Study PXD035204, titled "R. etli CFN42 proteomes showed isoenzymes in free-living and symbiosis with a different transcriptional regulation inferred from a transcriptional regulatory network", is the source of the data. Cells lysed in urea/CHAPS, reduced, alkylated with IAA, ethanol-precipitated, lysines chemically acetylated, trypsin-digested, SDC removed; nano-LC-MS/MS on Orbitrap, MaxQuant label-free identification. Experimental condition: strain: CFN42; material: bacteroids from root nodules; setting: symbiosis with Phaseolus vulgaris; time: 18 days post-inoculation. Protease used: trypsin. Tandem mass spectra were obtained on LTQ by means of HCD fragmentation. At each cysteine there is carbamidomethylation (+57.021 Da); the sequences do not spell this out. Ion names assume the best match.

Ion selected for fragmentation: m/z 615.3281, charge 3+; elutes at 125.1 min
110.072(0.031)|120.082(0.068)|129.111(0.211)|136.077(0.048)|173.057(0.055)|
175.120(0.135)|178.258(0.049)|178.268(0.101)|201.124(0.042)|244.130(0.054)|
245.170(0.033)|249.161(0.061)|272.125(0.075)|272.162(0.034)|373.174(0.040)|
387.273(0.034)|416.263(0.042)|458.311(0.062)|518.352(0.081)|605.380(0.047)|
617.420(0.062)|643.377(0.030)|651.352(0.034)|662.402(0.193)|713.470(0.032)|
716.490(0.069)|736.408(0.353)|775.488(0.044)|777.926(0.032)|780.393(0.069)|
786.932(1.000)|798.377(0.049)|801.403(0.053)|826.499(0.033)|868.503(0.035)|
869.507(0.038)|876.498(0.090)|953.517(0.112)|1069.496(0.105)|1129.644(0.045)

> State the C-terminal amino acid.
R, arginine.

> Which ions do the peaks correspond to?
175.120: y1 +R, 387.273: y3 +VL, 458.311: y4 +A, 605.380: y5 +F, 662.402: y6 +G, 775.488: y7 +I, 1129.644: y11, 643.377: y12²⁺ +R, 736.408: y14²⁺ +GE, 786.932: y15²⁺ +T, 173.057: b2 +DG, 272.125: b3 +V, 373.174: b4 +T, 1069.496: b11, 777.926: y15-H2O²⁺, 244.130: a3, 201.124: internal VT, 120.082: F immonium

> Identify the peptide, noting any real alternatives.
{"DGVTGERPAGEIGFAVLR": "near certain"}

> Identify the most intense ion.
m/z 786.932 corresponds to y15²⁺, i.e. the last 15 residues (TGERPAGEIGFAVLR), charge 2+.

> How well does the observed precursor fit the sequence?
Computed m/z 615.3269, giving +2.0 ppm error.

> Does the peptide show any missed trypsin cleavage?
None present.

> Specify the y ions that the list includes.
y1, y3, y4, y5, y6, y7, y11, y12, y14 and y15.